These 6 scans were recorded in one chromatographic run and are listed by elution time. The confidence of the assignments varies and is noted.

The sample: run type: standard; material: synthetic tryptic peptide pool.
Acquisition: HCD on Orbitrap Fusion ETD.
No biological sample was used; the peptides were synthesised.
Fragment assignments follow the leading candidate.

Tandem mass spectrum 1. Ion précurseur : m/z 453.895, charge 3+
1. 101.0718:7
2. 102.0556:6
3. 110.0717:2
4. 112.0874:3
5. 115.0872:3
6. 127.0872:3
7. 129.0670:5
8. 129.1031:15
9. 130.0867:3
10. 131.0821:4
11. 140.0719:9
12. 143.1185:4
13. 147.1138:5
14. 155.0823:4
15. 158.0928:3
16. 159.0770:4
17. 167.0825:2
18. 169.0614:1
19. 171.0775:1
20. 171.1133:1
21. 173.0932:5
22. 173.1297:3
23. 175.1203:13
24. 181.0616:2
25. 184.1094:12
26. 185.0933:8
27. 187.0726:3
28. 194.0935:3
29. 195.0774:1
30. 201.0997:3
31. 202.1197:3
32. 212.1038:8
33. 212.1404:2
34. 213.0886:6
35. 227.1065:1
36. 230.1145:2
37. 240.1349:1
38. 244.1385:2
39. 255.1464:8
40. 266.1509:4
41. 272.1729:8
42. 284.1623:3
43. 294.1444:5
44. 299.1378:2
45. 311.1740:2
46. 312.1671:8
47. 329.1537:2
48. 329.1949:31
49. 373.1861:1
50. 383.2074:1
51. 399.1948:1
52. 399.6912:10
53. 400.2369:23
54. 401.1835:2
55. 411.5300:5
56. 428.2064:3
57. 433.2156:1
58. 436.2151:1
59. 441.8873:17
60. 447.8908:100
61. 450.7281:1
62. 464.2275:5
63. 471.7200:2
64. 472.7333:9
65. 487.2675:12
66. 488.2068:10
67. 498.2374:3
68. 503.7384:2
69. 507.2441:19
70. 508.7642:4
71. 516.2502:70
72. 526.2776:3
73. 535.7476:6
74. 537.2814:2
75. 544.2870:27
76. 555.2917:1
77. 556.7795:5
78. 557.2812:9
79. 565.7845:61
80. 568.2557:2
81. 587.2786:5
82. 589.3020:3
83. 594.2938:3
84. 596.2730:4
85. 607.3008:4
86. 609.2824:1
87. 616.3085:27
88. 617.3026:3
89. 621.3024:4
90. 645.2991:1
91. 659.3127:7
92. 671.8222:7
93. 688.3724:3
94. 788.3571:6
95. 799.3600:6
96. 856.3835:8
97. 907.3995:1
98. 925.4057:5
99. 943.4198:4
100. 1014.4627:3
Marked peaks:
m/z 175.12: y1
m/z 272.17: y2
m/z 400.24: y4
m/z 487.27: y5
m/z 244.14: y5++
m/z 544.29: y6
m/z 659.31: y7
m/z 788.36: y8
m/z 472.73: y9++
m/z 565.78: y11++
m/z 616.31: y12++
m/z 230.11: b2
m/z 516.25: b10++
m/z 158.09: y1-NH3
m/z 255.15: y2-NH3
m/z 383.21: y4-NH3
m/z 526.28: y6-H2O
m/z 556.78: y11-H2O++
m/z 607.30: y12-H2O++
m/z 212.10: b2-H2O
m/z 213.09: b2-NH3
m/z 311.17: b3-H2O
m/z 399.19: b4-NH3
m/z 555.29: b5-NH3
m/z 799.36: b7-NH3
m/z 399.69: b7-H2O++
m/z 856.38: b8-NH3
m/z 428.21: b8-H2O++
m/z 943.42: b9-NH3
m/z 471.72: b9-H2O++
m/z 1014.46: b10-NH3
m/z 507.24: b10-H2O++
m/z 535.75: b11-H2O++
m/z 101.07: a1
m/z 202.12: a2
m/z 447.89: p-H2O+++
m/z 127.09: int(GP-CO)
m/z 129.07: int(AG)
m/z 131.08: int(SA-CO)
m/z 155.08: int(GP)
m/z 159.08: int(SA)
m/z 373.19: int(SRE)
m/z 401.18: int(RED)
m/z 488.21: int(SRED)
m/z 102.06: Imm-E
m/z 112.09: Imm-R-NH3
Plausible peptides:
1) QTVSREDGSAGPR 0.99

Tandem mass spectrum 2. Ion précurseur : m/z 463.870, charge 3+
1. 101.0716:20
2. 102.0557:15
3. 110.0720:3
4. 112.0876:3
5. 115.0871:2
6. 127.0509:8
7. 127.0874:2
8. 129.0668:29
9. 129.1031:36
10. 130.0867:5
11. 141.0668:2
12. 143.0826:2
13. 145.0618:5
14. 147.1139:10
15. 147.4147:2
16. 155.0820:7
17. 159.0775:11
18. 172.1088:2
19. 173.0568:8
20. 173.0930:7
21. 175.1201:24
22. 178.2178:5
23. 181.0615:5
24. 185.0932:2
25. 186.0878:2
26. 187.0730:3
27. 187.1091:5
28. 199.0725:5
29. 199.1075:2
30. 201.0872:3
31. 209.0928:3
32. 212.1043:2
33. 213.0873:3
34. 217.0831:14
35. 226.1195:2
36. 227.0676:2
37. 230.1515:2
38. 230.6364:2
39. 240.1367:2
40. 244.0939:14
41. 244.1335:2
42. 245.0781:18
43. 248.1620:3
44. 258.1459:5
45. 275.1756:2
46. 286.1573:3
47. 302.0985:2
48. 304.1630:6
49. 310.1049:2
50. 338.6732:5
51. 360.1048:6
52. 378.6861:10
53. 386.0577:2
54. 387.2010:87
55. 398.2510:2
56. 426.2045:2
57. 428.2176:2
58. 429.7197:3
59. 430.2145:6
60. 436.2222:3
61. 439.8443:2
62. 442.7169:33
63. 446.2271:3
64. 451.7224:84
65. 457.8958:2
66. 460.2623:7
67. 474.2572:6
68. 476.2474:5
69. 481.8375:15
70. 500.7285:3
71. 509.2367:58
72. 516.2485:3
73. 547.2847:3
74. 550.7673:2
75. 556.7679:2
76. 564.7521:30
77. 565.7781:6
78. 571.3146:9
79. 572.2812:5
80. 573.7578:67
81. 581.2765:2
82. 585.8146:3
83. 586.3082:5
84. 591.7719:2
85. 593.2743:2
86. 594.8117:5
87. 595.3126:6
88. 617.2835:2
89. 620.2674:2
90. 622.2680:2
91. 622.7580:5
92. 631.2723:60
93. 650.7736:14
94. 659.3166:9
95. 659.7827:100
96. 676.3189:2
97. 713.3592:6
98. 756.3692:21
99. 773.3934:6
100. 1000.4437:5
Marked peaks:
m/z 129.07: b2
m/z 101.07: a2
m/z 172.11: a3
Plausible peptides:
1) AGAGSGSSPGGQSPASD 0.60

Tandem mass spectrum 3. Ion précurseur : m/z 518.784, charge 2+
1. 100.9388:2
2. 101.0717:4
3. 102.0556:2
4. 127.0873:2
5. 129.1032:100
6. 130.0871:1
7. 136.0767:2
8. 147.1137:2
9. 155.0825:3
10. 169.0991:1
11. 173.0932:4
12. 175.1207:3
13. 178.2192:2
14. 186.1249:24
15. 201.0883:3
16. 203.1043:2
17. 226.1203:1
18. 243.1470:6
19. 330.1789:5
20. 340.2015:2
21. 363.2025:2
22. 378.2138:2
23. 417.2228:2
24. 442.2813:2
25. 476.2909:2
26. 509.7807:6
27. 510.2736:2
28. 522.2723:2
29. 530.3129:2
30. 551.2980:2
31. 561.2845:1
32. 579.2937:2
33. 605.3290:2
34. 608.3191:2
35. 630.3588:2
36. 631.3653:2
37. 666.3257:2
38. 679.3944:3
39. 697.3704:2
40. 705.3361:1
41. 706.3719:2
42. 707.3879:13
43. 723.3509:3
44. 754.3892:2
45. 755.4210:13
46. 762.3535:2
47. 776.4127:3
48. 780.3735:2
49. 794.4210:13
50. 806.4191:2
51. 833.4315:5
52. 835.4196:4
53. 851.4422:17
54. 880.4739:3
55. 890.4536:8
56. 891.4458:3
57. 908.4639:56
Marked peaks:
m/z 147.11: y1
m/z 776.41: b9
m/z 833.43: b10
m/z 417.22: b10++
m/z 890.45: b11
m/z 129.10: y1-H2O
m/z 130.09: y1-NH3
m/z 186.12: y2-H2O
m/z 243.15: y3-H2O
m/z 101.07: a1
m/z 509.78: p-H2O++
m/z 510.27: p-NH3++
m/z 340.20: int(GGPK)
m/z 891.45: b11 M+1
Plausible peptides:
1) QGPGPGGPKGGK 0.90
2) LEKMMEKK 0.05
The fragments do not clearly separate these candidates.

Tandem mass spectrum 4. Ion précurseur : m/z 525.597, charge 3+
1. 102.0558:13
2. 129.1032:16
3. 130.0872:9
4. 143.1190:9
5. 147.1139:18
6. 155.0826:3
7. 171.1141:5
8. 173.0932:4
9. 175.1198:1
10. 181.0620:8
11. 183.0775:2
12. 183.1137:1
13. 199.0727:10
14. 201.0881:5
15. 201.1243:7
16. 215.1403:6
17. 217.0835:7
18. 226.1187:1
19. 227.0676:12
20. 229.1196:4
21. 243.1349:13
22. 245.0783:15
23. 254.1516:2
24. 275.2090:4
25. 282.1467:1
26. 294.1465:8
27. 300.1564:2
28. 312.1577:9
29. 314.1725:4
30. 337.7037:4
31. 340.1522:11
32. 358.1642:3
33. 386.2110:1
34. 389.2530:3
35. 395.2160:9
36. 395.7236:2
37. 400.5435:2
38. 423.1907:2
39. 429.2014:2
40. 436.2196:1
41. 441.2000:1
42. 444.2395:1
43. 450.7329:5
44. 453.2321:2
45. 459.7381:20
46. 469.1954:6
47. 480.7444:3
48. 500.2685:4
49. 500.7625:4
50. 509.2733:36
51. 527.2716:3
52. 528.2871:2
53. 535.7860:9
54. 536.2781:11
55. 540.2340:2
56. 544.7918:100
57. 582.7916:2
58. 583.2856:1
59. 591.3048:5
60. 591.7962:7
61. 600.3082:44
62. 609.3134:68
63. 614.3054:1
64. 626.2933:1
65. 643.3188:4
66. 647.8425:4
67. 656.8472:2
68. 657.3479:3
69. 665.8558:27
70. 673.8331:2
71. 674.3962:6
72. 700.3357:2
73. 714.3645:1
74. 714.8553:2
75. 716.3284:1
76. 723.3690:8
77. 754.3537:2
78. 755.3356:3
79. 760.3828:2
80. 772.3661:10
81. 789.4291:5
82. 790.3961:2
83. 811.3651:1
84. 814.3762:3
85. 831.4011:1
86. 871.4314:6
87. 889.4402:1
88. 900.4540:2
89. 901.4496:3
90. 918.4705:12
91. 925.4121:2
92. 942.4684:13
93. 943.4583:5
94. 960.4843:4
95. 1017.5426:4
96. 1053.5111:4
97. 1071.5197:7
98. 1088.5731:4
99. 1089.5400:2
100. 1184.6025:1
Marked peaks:
m/z 147.11: y1
m/z 275.21: y2
m/z 389.25: y3
m/z 674.40: y5
m/z 337.70: y5++
m/z 789.43: y6
m/z 395.22: y6++
m/z 918.47: y7
m/z 459.74: y7++
m/z 1017.54: y8
m/z 509.27: y8++
m/z 1088.57: y9
m/z 544.79: y9++
m/z 609.31: y10++
m/z 665.86: y11++
m/z 444.24: y11+++
m/z 723.37: y12++
m/z 245.08: b2
m/z 358.16: b3
m/z 129.10: y1-H2O
m/z 130.09: y1-NH3
m/z 386.21: y6-H2O++
m/z 900.45: y7-H2O
m/z 901.45: y7-NH3
m/z 450.73: y7-H2O++
m/z 500.76: y8-NH3++
m/z 535.79: y9-H2O++
m/z 536.28: y9-NH3++
m/z 600.31: y10-H2O++
m/z 656.85: y11-H2O++
m/z 714.36: y12-H2O++
m/z 227.07: b2-H2O
m/z 340.15: b3-H2O
m/z 469.20: b4-H2O
m/z 540.23: b5-H2O
m/z 102.06: a1
m/z 217.08: a2
m/z 143.12: int(AV-CO)
m/z 171.11: int(AV)
m/z 173.09: int(EA-CO)
m/z 183.08: int(EA-H2O)
m/z 201.09: int(EA)
m/z 201.12: int(DL-CO)
m/z 215.14: int(LE-CO)
m/z 229.12: int(DL)
m/z 243.13: int(LE)
m/z 282.15: int(EAV-H2O)
m/z 300.16: int(EAV)
m/z 314.17: int(LEA)
m/z 429.20: int(DLEA)
m/z 528.29: int(RENK)
m/z 395.72: y6++ M+1
m/z 714.86: y12-H2O++ M+1
Plausible peptides:
1) EDLEAVEDRENKK 0.99

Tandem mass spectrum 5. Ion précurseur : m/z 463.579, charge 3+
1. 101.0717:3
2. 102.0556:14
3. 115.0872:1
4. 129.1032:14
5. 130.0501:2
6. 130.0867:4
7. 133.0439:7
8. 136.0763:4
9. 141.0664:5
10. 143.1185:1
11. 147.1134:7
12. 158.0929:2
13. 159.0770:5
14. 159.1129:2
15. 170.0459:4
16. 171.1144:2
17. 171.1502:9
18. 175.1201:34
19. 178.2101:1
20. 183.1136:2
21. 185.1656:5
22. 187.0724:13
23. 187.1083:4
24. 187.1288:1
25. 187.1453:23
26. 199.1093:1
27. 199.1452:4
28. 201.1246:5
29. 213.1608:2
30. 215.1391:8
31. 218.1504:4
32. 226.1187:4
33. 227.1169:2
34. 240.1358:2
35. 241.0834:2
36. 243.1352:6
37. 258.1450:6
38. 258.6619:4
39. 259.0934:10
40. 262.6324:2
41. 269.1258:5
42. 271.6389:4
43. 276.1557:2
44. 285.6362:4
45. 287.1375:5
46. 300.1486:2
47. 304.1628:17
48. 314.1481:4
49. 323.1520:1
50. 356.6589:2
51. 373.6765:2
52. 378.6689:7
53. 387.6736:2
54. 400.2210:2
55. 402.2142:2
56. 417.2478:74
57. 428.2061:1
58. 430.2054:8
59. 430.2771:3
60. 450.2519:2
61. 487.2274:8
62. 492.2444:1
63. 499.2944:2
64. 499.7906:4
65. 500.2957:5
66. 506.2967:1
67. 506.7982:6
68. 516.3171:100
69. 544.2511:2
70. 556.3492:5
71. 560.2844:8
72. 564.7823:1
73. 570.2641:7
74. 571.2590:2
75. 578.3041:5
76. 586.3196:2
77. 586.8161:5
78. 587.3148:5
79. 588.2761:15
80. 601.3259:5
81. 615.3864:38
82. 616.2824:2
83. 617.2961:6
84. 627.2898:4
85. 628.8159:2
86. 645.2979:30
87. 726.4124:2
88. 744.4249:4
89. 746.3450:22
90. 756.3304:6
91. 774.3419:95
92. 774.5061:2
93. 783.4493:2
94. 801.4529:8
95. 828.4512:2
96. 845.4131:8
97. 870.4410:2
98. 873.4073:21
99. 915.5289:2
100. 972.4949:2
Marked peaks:
m/z 175.12: y1
m/z 304.16: y2
m/z 417.25: y3
m/z 516.32: y4
m/z 258.66: y4++
m/z 615.39: y5
m/z 744.42: y6
m/z 801.45: y7
m/z 430.21: b4
m/z 487.23: b5
m/z 588.28: b6
m/z 645.30: b7
m/z 323.15: b7++
m/z 774.34: b8
m/z 387.67: b8++
m/z 873.41: b9
m/z 158.09: y1-NH3
m/z 287.14: y2-NH3
m/z 400.22: y3-NH3
m/z 499.29: y4-NH3
m/z 726.41: y6-H2O
m/z 564.78: y11-NH3++
m/z 227.12: b2-NH3
m/z 570.26: b6-H2O
m/z 285.64: b6-H2O++
m/z 627.29: b7-H2O
m/z 314.15: b7-H2O++
m/z 756.33: b8-H2O
m/z 378.67: b8-H2O++
m/z 428.21: b9-H2O++
m/z 402.21: a4
m/z 560.28: a6
m/z 617.30: a7
m/z 746.35: a8
m/z 845.41: a9
m/z 141.07: int(GT-H2O)
m/z 159.08: int(GT)
m/z 171.15: int(VV-CO)
m/z 185.17: int(VL-CO)
m/z 187.07: int(GE)
m/z 199.15: int(VV)
m/z 213.16: int(VL)
m/z 215.14: int(LE-CO)
m/z 243.14: int(LE)
m/z 102.06: Imm-E
m/z 571.26: b6-H2O M+1
Plausible peptides:
1) SRGEGTGEVVLER 0.99

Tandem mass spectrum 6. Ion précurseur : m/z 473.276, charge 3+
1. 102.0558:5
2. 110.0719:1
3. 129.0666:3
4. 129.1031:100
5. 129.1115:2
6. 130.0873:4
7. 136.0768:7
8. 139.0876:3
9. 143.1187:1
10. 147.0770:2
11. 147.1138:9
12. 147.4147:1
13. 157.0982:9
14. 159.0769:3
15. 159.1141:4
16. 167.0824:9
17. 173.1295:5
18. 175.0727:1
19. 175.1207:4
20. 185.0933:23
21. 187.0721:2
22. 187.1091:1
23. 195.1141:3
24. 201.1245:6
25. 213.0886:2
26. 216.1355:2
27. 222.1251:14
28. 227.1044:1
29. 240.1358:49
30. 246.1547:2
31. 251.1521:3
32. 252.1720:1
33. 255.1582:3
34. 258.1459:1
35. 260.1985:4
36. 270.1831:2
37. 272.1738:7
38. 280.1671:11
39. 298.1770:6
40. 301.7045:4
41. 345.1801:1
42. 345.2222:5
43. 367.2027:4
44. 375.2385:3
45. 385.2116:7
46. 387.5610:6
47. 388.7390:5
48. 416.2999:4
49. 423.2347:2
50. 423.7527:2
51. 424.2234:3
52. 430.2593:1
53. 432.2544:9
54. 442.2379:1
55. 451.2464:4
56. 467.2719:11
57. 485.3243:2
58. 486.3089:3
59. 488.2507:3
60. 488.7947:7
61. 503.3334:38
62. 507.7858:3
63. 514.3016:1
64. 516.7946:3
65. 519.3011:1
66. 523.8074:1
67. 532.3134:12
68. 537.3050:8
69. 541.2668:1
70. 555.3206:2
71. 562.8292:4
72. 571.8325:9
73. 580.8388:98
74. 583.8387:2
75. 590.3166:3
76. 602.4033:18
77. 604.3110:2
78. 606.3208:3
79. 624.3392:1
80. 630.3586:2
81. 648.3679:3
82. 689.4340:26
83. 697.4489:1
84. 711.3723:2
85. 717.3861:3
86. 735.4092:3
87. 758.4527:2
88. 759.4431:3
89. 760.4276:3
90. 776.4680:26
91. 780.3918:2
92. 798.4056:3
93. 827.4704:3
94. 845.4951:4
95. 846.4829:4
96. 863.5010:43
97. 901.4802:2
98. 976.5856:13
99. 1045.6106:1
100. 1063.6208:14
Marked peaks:
m/z 147.11: y1
m/z 260.20: y2
m/z 416.30: y3
m/z 503.33: y4
m/z 252.17: y4++
m/z 602.40: y5
m/z 301.70: y5++
m/z 689.43: y6
m/z 345.22: y6++
m/z 776.47: y7
m/z 388.74: y7++
m/z 863.50: y8
m/z 432.25: y8++
m/z 976.59: y9
m/z 488.79: y9++
m/z 1063.62: y10
m/z 532.31: y10++
m/z 580.84: y11++
m/z 387.56: y11+++
m/z 430.26: y12+++
m/z 258.15: b2
m/z 442.24: b4
m/z 555.32: b5
m/z 129.10: y1-H2O
m/z 130.09: y1-NH3
m/z 485.32: y4-H2O
m/z 486.31: y4-NH3
m/z 758.45: y7-H2O
m/z 759.44: y7-NH3
m/z 845.50: y8-H2O
m/z 846.48: y8-NH3
m/z 1045.61: y10-H2O
m/z 571.83: y11-H2O++
m/z 240.14: b2-H2O
m/z 424.22: b4-H2O
m/z 537.31: b5-H2O
m/z 624.34: b6-H2O
m/z 711.37: b7-H2O
m/z 798.41: b8-H2O
m/z 102.06: a1
m/z 467.27: p-H2O+++
m/z 147.08: int(SS-CO)
m/z 157.10: int(PS-CO)
m/z 159.11: int(SV-CO)
m/z 167.08: int(PS-H2O)
m/z 173.13: int(SI-CO)
m/z 175.07: int(SS)
m/z 185.09: int(PS)
m/z 187.11: int(SV)
m/z 201.12: int(SI)
m/z 280.17: int(PSI-H2O)
m/z 298.18: int(PSI)
m/z 385.21: int(PSIS)
m/z 129.11: Imm-R
Plausible peptides:
1) EKPSISSSVSRLK 0.99